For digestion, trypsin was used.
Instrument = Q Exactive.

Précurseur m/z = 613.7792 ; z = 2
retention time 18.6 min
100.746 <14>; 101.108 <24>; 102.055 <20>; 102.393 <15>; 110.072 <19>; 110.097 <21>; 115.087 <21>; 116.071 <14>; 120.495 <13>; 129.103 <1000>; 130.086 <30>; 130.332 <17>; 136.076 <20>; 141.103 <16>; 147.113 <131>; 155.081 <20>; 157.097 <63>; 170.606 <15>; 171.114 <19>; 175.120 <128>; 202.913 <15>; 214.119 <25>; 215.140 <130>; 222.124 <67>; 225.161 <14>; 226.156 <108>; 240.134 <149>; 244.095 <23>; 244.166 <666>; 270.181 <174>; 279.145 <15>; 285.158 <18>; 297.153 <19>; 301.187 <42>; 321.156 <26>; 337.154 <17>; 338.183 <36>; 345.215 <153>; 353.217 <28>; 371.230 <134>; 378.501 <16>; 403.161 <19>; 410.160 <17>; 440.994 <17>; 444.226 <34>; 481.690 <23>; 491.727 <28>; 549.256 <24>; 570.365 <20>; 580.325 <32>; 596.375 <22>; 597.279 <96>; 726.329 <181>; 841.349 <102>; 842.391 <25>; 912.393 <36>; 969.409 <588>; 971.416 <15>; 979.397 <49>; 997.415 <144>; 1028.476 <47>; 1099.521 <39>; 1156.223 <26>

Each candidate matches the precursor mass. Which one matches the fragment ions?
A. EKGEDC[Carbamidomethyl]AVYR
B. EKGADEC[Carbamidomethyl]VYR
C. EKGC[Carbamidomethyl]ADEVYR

Answer: B, EKGADEC[Carbamidomethyl]VYR.

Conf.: confident
Peak annotations: immonium K (101.108); a1 (102.055); immonium Y (136.076); y1 (175.120); b2-H2O (240.134); internal GAD (244.095); b3-H2O (297.153); y2-NH3 (321.156); y2 (338.183); y9++ (549.256); y4 (597.279); y5 (726.329); y6 (841.349); y7 (912.393); y8 (969.409)